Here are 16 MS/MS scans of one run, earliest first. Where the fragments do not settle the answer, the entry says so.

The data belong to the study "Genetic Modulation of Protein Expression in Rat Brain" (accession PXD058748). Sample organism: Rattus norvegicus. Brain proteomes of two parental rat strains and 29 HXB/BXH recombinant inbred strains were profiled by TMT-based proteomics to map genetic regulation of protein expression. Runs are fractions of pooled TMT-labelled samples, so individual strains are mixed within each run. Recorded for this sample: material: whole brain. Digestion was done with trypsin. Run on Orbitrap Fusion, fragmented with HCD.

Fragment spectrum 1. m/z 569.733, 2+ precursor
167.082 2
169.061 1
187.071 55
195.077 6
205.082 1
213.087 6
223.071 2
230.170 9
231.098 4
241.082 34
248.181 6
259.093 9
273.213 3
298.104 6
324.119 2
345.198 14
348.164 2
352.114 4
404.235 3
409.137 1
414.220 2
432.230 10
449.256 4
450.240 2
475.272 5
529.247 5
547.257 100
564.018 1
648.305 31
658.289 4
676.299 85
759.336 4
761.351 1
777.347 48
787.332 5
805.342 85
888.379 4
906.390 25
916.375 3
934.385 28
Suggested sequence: (+229.16)-DSDEEEEG (secure, 99%)
Intensity explained: 90%
Labelled peaks:
167.082 2 ?
169.061 1 ?
187.071 55 y2-H2O
195.077 6 ?
205.082 1 y2
213.087 6 ?
223.071 2 ?
230.170 9 whole tag
231.098 4 EE-CO internal
241.082 34 EE-H2O internal
248.181 6 ?
259.093 9 EE internal
273.213 3 ?
298.104 6 ?
324.119 2 ?
345.198 14 b1
348.164 2 ?
352.114 4 ?
404.235 3 a2
409.137 1 ?
414.220 2 b2-H2O
432.230 10 b2
449.256 4 ?
450.240 2 ?
475.272 5 ?
529.247 5 b3-H2O
547.257 100 b3
564.018 1 ?
648.305 31 a4
658.289 4 b4-H2O
676.299 85 b4
759.336 4 ?
761.351 1 ?
777.347 48 a5
787.332 5 b5-H2O
805.342 85 b5
888.379 4 ?
906.390 25 a6
916.375 3 b6-H2O
934.385 28 b6

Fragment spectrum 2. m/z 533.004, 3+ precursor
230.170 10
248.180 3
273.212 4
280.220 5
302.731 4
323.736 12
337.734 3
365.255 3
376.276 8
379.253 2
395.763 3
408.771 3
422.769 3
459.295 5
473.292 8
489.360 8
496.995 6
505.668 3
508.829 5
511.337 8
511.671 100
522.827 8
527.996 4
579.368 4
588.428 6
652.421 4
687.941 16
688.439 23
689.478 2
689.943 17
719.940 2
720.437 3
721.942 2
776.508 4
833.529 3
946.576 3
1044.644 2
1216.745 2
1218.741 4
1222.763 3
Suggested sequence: (+229.16)-K(+229.16)SM(+15.99)STVIK(+229.16) (uncertain, 45%); or (+229.16)-K(+229.16)SM(+15.99)STVLK(+229.16) (uncertain, 45%)
Labelled peaks (top candidate):
230.170 10 whole tag
248.180 3 ?
273.212 4 ?
280.220 5 ?
302.731 4 ?
323.736 12 ?
337.734 3 b2^2
365.255 3 ?
376.276 8 y1
379.253 2 ?
395.763 3 ?
408.771 3 ?
422.769 3 ?
459.295 5 ?
473.292 8 ?
489.360 8 y2
496.995 6 ?
505.668 3 ?
508.829 5 ?
511.337 8 ?
511.671 100 prec-CH4SO^3
522.827 8 ?
527.996 4 ?
579.368 4 ?
588.428 6 y3
652.421 4 ?
687.941 16 ?
688.439 23 ?
689.478 2 y4
689.943 17 ?
719.940 2 ?
720.437 3 ?
721.942 2 ?
776.508 4 y5
833.529 3 ?
946.576 3 y7-CH4SO
1044.644 2 b6-CH4SO
1216.745 2 ?
1218.741 4 ?
1222.763 3 ?

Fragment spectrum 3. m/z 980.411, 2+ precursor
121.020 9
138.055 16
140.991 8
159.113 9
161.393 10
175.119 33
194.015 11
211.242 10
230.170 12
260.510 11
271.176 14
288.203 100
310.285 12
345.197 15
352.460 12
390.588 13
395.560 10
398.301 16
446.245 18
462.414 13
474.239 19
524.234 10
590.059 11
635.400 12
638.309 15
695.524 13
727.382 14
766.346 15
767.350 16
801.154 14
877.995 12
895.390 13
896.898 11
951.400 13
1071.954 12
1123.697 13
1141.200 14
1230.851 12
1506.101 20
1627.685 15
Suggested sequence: (+229.16)-DEYEEDSSDEEDIR (probable, 90%)
Intensity explained: 38%
Protein's organism: Rattus norvegicus
Labelled peaks:
121.020 9 ?
138.055 16 ?
140.991 8 ?
159.113 9 ?
161.393 10 ?
175.119 33 y1
194.015 11 ?
211.242 10 ?
230.170 12 whole tag
260.510 11 ?
271.176 14 y2-NH3
288.203 100 y2
310.285 12 ?
345.197 15 b1
352.460 12 ?
390.588 13 ?
395.560 10 ?
398.301 16 ?
446.245 18 a2
462.414 13 ?
474.239 19 b2
524.234 10 ?
590.059 11 ?
635.400 12 ?
638.309 15 ?
695.524 13 ?
727.382 14 ?
766.346 15 b4
767.350 16 ?
801.154 14 ?
877.995 12 ?
895.390 13 b5
896.898 11 ?
951.400 13 ?
1071.954 12 ?
1123.697 13 ?
1141.200 14 ?
1230.851 12 ?
1506.101 20 ?
1627.685 15 ?

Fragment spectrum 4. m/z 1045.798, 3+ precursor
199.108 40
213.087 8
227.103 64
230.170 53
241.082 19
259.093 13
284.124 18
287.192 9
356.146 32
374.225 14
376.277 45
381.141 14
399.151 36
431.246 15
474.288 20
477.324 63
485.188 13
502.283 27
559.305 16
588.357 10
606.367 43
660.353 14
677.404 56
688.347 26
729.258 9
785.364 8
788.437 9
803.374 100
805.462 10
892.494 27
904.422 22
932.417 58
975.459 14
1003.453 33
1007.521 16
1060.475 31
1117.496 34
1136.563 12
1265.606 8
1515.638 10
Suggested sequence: (+229.16)-GSGAGEDEAGGPEGDPEEEEDSQAETK(+229.16) (secure, 99%)
Intensity explained: 99%
Protein's organism: Rattus norvegicus
Labelled peaks:
199.108 40 PE-CO internal
213.087 8 DP internal
227.103 64 PE internal
230.170 53 whole tag
241.082 19 EE-H2O internal
259.093 13 EE internal
284.124 18 GPE internal
287.192 9 b1
356.146 32 PEE internal
374.225 14 b2
376.277 45 y1
381.141 14 ?
399.151 36 PEGD internal
431.246 15 b3
474.288 20 a4
477.324 63 y2
485.188 13 PEEE internal
502.283 27 b4
559.305 16 b5
588.357 10 y3-H2O
606.367 43 y3
660.353 14 a6
677.404 56 y4
688.347 26 b6
729.258 9 PEEEED internal
785.364 8 b7-H2O
788.437 9 y5-NH3
803.374 100 b7
805.462 10 y5
892.494 27 y6
904.422 22 a8
932.417 58 b8
975.459 14 a9
1003.453 33 b9
1007.521 16 y7
1060.475 31 b10
1117.496 34 b11
1136.563 12 y8
1265.606 8 y9
1515.638 10 b15

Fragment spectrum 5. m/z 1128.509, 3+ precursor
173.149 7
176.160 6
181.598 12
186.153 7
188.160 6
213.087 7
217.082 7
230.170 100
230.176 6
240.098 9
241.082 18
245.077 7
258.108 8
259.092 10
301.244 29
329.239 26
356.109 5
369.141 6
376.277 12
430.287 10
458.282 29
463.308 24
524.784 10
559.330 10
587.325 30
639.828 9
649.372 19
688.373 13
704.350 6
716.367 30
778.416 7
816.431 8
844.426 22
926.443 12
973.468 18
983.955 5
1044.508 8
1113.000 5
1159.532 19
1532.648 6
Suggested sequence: (+229.16)-VEEEQEADEEDVSEEETENREGESK(+229.16) (secure, 99%)
Intensity explained: 89%
Protein's organism: Rattus norvegicus
Labelled peaks:
173.149 7 ?
176.160 6 ?
181.598 12 ?
186.153 7 ?
188.160 6 ?
213.087 7 ?
217.082 7 SE internal
230.170 100 whole tag
230.176 6 ?
240.098 9 EQ-H2O internal
241.082 18 EE-H2O internal
245.077 7 DE internal
258.108 8 EQ internal
259.092 10 EE internal
301.244 29 a1
329.239 26 b1
356.109 5 ?
369.141 6 ?
376.277 12 y1
430.287 10 a2
458.282 29 b2
463.308 24 y2
524.784 10 y7^2
559.330 10 a3
587.325 30 b3
639.828 9 y9^2
649.372 19 y4
688.373 13 a4
704.350 6 y10^2
716.367 30 b4
778.416 7 y5
816.431 8 a5
844.426 22 b5
926.443 12 y14^2
973.468 18 b6
983.955 5 y15^2
1044.508 8 b7
1113.000 5 y17^2
1159.532 19 b8
1532.648 6 b11

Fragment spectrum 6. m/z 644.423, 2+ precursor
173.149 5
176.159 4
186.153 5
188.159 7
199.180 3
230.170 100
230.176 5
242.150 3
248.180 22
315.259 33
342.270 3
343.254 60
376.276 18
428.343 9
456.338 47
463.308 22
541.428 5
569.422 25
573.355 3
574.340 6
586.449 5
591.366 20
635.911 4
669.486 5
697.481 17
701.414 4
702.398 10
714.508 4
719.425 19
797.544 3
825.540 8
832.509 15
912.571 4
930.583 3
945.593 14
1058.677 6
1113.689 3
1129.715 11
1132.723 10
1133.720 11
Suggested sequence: (+229.16)-LLLQQSK(+229.16) (secure, 99%)
Intensity explained: 81%
Labelled peaks:
173.149 5 ?
176.159 4 ?
186.153 5 ?
188.159 7 ?
199.180 3 ?
230.170 100 whole tag
230.176 5 ?
242.150 3 LQ internal
248.180 22 ?
315.259 33 a1
342.270 3 ?
343.254 60 b1
376.276 18 y1
428.343 9 a2
456.338 47 b2
463.308 22 y2
541.428 5 a3
569.422 25 b3
573.355 3 y3-H2O
574.340 6 y3-NH3
586.449 5 ?
591.366 20 y3
635.911 4 prec-NH3^2
669.486 5 a4
697.481 17 b4
701.414 4 y4-H2O
702.398 10 y4-NH3
714.508 4 ?
719.425 19 y4
797.544 3 a5
825.540 8 b5
832.509 15 y5
912.571 4 b6
930.583 3 ?
945.593 14 y6
1058.677 6 ?
1113.689 3 ?
1129.715 11 ?
1132.723 10 ?
1133.720 11 ?

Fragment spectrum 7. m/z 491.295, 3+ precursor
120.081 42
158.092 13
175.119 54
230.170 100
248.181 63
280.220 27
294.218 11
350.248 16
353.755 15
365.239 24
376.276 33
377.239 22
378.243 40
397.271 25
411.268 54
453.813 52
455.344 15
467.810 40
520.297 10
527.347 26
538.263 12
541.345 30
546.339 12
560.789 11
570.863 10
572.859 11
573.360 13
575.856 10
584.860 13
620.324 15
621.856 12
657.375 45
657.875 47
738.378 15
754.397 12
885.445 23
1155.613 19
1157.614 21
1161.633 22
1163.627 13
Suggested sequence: (+229.16)-K(+229.16)FSLFSER (secure, 99%)
Intensity explained: 40%
Protein's organism: Rattus norvegicus
Labelled peaks:
120.081 42 imm F
158.092 13 y1-NH3
175.119 54 y1
230.170 100 whole tag
248.181 63 ?
280.220 27 ?
294.218 11 b1^2
350.248 16 ?
353.755 15 ?
365.239 24 ?
376.276 33 ?
377.239 22 ?
378.243 40 ?
397.271 25 ?
411.268 54 b3^2
453.813 52 ?
455.344 15 ?
467.810 40 b4^2
520.297 10 ?
527.347 26 ?
538.263 12 y4
541.345 30 b5^2
546.339 12 ?
560.789 11 ?
570.863 10 ?
572.859 11 ?
573.360 13 ?
575.856 10 b6-H2O^2
584.860 13 b6^2
620.324 15 ?
621.856 12 ?
657.375 45 ?
657.875 47 ?
738.378 15 y6
754.397 12 ?
885.445 23 y7
1155.613 19 ?
1157.614 21 ?
1161.633 22 ?
1163.627 13 ?

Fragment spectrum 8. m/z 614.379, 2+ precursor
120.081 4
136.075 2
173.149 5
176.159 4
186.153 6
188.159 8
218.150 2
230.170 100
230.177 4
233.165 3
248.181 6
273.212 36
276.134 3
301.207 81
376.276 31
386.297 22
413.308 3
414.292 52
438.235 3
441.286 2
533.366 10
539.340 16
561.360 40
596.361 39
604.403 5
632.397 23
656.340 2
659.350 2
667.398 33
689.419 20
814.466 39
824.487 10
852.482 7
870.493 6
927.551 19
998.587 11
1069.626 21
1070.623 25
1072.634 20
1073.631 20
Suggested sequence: (+229.16)-AIFAGYK(+229.16) (secure, 99%)
Intensity explained: 79%
Labelled peaks:
120.081 4 imm F
136.075 2 imm Y
173.149 5 ?
176.159 4 ?
186.153 6 ?
188.159 8 ?
218.150 2 ?
230.170 100 whole tag
230.177 4 ?
233.165 3 ?
248.181 6 ?
273.212 36 a1
276.134 3 FAG internal
301.207 81 b1
376.276 31 y1
386.297 22 a2
413.308 3 ?
414.292 52 b2
438.235 3 ?
441.286 2 ?
533.366 10 a3
539.340 16 y2
561.360 40 b3
596.361 39 y3
604.403 5 a4
632.397 23 b4
656.340 2 ?
659.350 2 ?
667.398 33 y4
689.419 20 b5
814.466 39 y5
824.487 10 a6
852.482 7 b6
870.493 6 ?
927.551 19 y6
998.587 11 ?
1069.626 21 ?
1070.623 25 ?
1072.634 20 ?
1073.631 20 ?

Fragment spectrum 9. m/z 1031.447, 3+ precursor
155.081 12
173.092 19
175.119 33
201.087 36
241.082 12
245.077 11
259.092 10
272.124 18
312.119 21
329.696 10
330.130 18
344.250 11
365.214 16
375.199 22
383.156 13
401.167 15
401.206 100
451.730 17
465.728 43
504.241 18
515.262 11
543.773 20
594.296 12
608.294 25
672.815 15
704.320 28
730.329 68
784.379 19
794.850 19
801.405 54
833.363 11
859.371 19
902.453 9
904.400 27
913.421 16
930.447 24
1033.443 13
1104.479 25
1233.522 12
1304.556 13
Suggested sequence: (+229.16)-RGGGEDEVGEEDEEAAEAEAEAEEAER (secure, 99%)
Intensity explained: 90%
Protein's organism: Rattus norvegicus
Labelled peaks:
155.081 12 ?
173.092 19 EA-CO internal
175.119 33 y1
201.087 36 EA internal
241.082 12 EE-H2O internal
245.077 11 ED internal
259.092 10 EE internal
272.124 18 EAA internal
312.119 21 EEA-H2O internal
329.696 10 ?
330.130 18 EEA internal
344.250 11 ?
365.214 16 ?
375.199 22 y3
383.156 13 ?
401.167 15 DEVG internal
401.206 100 b6^2
451.730 17 ?
465.728 43 b7^2
504.241 18 y4
515.262 11 b8^2
543.773 20 b9^2
594.296 12 ?
608.294 25 b10^2
672.815 15 b11^2
704.320 28 y6
730.329 68 b12^2
784.379 19 b6-NH3
794.850 19 b13^2
801.405 54 b6
833.363 11 y7
859.371 19 b14^2
902.453 9 a7
904.400 27 y8
913.421 16 b7-NH3
930.447 24 b7
1033.443 13 y9
1104.479 25 y10
1233.522 12 y11
1304.556 13 y12

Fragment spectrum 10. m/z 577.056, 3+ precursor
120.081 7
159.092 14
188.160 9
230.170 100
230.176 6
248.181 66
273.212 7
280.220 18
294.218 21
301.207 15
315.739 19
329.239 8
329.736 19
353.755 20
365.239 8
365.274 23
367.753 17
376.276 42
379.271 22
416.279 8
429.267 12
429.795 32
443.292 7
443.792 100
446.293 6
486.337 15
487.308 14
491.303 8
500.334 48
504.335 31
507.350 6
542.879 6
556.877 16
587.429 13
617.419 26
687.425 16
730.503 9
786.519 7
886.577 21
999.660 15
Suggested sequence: (+229.16)-K(+229.16)AVELIIQK(+229.16) (secure, 99%)
Intensity explained: 58%
Protein's organism: Rattus norvegicus
Labelled peaks:
120.081 7 ?
159.092 14 ?
188.160 9 ?
230.170 100 whole tag
230.176 6 ?
248.181 66 ?
273.212 7 ?
280.220 18 ?
294.218 21 b1^2
301.207 15 ?
315.739 19 ?
329.239 8 ?
329.736 19 b2^2
353.755 20 ?
365.239 8 ?
365.274 23 ?
367.753 17 ?
376.276 42 y1
379.271 22 b3^2
416.279 8 ?
429.267 12 ?
429.795 32 ?
443.292 7 ?
443.792 100 b4^2
446.293 6 ?
486.337 15 ?
487.308 14 y2-NH3
491.303 8 ?
500.334 48 b5^2
504.335 31 y2
507.350 6 ?
542.879 6 ?
556.877 16 b6^2
587.429 13 b1
617.419 26 y3
687.425 16 ?
730.503 9 y4
786.519 7 ?
886.577 21 b4
999.660 15 b5

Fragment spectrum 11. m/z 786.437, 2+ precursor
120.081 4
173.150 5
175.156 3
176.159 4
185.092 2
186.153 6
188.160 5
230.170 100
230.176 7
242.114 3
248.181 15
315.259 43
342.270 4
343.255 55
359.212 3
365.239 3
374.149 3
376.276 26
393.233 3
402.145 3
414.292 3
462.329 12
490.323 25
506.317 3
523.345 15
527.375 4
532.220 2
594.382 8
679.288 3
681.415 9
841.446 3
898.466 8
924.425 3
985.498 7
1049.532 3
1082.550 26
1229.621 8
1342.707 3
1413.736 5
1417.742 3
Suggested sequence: (+229.16)-LFPSGC(+57.02)SAFK(+229.16) (secure, 99%)
Intensity explained: 81%
Labelled peaks:
120.081 4 imm F
173.150 5 ?
175.156 3 ?
176.159 4 ?
185.092 2 PS internal
186.153 6 ?
188.160 5 ?
230.170 100 whole tag
230.176 7 ?
242.114 3 PSG internal
248.181 15 ?
315.259 43 a1
342.270 4 ?
343.255 55 b1
359.212 3 ?
365.239 3 ?
374.149 3 ?
376.276 26 y1
393.233 3 ?
402.145 3 PSGC(+57.02) internal
414.292 3 ?
462.329 12 a2
490.323 25 b2
506.317 3 y2-NH3
523.345 15 y2
527.375 4 ?
532.220 2 ?
594.382 8 y3
679.288 3 ?
681.415 9 y4
841.446 3 y5
898.466 8 y6
924.425 3 ?
985.498 7 y7
1049.532 3 b8
1082.550 26 y8
1229.621 8 y9
1342.707 3 ?
1413.736 5 ?
1417.742 3 ?

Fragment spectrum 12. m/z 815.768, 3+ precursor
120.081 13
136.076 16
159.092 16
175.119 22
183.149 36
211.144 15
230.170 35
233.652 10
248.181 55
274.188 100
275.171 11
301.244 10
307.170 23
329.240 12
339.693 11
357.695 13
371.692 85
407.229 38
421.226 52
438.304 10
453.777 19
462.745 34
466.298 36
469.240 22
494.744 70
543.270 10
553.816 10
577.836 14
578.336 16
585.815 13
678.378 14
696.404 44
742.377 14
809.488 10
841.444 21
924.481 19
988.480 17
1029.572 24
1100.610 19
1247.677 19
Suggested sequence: (+229.16)-VHM(+15.99)EVM(+15.99)PLFAGYLPLPDVR (secure, 99%)
Intensity explained: 76%
Labelled peaks:
120.081 13 imm F
136.076 16 imm Y
159.092 16 ?
175.119 22 y1
183.149 36 PL-CO internal
211.144 15 PL internal
230.170 35 whole tag
233.652 10 b2^2
248.181 55 ?
274.188 100 y2
275.171 11 ?
301.244 10 a1
307.170 23 b3^2
329.240 12 b1
339.693 11 ?
357.695 13 ?
371.692 85 b4^2
407.229 38 ?
421.226 52 b5^2
438.304 10 a2
453.777 19 ?
462.745 34 ?
466.298 36 b2
469.240 22 y4-NH3
494.744 70 b6^2
543.270 10 b7^2
553.816 10 ?
577.836 14 ?
578.336 16 ?
585.815 13 ?
678.378 14 b4-CH4SO
696.404 44 y6
742.377 14 b4
809.488 10 y7
841.444 21 b5
924.481 19 b6-CH4SO
988.480 17 b6
1029.572 24 y9
1100.610 19 y10
1247.677 19 y11

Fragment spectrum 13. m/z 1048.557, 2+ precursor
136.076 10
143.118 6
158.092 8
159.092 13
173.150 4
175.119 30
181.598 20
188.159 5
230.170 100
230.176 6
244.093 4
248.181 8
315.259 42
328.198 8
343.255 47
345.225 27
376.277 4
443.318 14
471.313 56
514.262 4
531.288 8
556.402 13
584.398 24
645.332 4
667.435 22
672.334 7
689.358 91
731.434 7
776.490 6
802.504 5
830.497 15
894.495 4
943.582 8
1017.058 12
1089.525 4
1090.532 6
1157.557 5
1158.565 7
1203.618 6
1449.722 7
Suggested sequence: (+229.16)-IQLM(+15.99)YIWVDGTGEGLR (secure, 99%)
Intensity explained: 85%
Labelled peaks:
136.076 10 imm Y
143.118 6 ?
158.092 8 y1-NH3
159.092 13 imm W
173.150 4 ?
175.119 30 y1
181.598 20 ?
188.159 5 ?
230.170 100 whole tag
230.176 6 ?
244.093 4 GEG internal
248.181 8 ?
315.259 42 a1
328.198 8 y3-NH3
343.255 47 b1
345.225 27 y3
376.277 4 ?
443.318 14 a2
471.313 56 b2
514.262 4 y5-NH3
531.288 8 y5
556.402 13 a3
584.398 24 b3
645.332 4 ?
667.435 22 b4-CH4SO
672.334 7 y7-NH3
689.358 91 y7
731.434 7 b4
776.490 6 ?
802.504 5 ?
830.497 15 b5-CH4SO
894.495 4 b5
943.582 8 b6-CH4SO
1017.058 12 ?
1089.525 4 y10
1090.532 6 y10 13C
1157.557 5 ?
1158.565 7 ?
1203.618 6 ?
1449.722 7 ?

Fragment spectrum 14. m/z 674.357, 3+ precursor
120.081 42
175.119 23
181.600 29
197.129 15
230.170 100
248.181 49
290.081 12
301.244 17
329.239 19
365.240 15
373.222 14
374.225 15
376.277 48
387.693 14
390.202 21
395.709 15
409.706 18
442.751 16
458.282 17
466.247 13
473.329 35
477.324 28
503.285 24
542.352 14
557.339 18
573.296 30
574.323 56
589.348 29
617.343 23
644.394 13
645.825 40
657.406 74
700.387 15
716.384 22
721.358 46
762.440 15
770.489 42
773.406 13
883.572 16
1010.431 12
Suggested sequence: (+229.16)-C(+57.02)LAM(+15.99)C(+57.02)EQILGALLQR (secure, 99%)
Intensity explained: 38%
Protein's organism: Rattus norvegicus
Labelled peaks:
120.081 42 ?
175.119 23 y1
181.600 29 ?
197.129 15 ?
230.170 100 whole tag
248.181 49 ?
290.081 12 ?
301.244 17 ?
329.239 19 ?
365.240 15 ?
373.222 14 ?
374.225 15 ?
376.277 48 ?
387.693 14 ?
390.202 21 b1
395.709 15 ?
409.706 18 ?
442.751 16 ?
458.282 17 ?
466.247 13 ?
473.329 35 ?
477.324 28 ?
503.285 24 b2
542.352 14 ?
557.339 18 ?
573.296 30 ?
574.323 56 b3
589.348 29 ?
617.343 23 ?
644.394 13 ?
645.825 40 ?
657.406 74 y6
700.387 15 ?
716.384 22 ?
721.358 46 b4
762.440 15 ?
770.489 42 y7
773.406 13 ?
883.572 16 y8
1010.431 12 b6

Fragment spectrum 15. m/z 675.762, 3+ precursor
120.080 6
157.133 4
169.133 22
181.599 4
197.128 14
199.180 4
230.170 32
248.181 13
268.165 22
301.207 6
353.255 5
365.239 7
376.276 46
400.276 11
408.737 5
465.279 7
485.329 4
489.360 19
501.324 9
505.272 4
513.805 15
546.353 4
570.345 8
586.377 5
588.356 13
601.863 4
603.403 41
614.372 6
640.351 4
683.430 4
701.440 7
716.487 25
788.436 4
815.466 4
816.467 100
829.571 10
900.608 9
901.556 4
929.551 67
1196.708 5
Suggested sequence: (+229.16)-AVTSLDLPVAIINLK(+229.16) (secure, 99%)
Intensity explained: 82%
Labelled peaks:
120.080 6 ?
157.133 4 ?
169.133 22 PV-CO internal
181.599 4 ?
197.128 14 PV internal
199.180 4 ?
230.170 32 whole tag
248.181 13 ?
268.165 22 PVA internal
301.207 6 b1
353.255 5 ?
365.239 7 ?
376.276 46 y1
400.276 11 b2
408.737 5 ?
465.279 7 ?
485.329 4 ?
489.360 19 y2
501.324 9 b3
505.272 4 ?
513.805 15 ?
546.353 4 ?
570.345 8 b4-H2O
586.377 5 y3-NH3
588.356 13 b4
601.863 4 ?
603.403 41 y3
614.372 6 ?
640.351 4 ?
683.430 4 b5-H2O
701.440 7 b5
716.487 25 y4
788.436 4 ?
815.466 4 ?
816.467 100 b6
829.571 10 y5
900.608 9 y6
901.556 4 a7
929.551 67 b7
1196.708 5 b10

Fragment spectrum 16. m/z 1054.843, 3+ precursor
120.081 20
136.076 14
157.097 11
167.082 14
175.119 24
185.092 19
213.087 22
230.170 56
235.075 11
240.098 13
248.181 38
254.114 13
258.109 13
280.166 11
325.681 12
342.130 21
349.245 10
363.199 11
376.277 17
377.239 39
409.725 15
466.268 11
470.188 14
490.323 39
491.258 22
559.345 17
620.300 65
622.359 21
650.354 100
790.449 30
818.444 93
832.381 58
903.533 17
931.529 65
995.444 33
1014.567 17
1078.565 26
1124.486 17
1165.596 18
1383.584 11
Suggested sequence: (+229.16)-FLC(+57.02)PAIM(+15.99)SPSLFGLMQEYPDEQTSR (secure, 99%)
Intensity explained: 88%
Protein's organism: Rattus norvegicus
Labelled peaks:
120.081 20 imm F
136.076 14 imm Y
157.097 11 SP-CO internal
167.082 14 SP-H2O internal
175.119 24 y1
185.092 19 SP internal
213.087 22 PD internal
230.170 56 whole tag
235.075 11 M(+15.99)S internal
240.098 13 QE-H2O internal
248.181 38 ?
254.114 13 ?
258.109 13 QE internal
280.166 11 ?
325.681 12 ?
342.130 21 PDE internal
349.245 10 a1
363.199 11 y3
376.277 17 ?
377.239 39 b1
409.725 15 ?
466.268 11 ?
470.188 14 PDEQ internal
490.323 39 b2
491.258 22 y4
559.345 17 ?
620.300 65 y5
622.359 21 a3
650.354 100 b3
790.449 30 a5
818.444 93 b5
832.381 58 y7
903.533 17 a6
931.529 65 b6
995.444 33 y8
1014.567 17 b7-CH4SO
1078.565 26 b7
1124.486 17 y9
1165.596 18 b8
1383.584 11 y11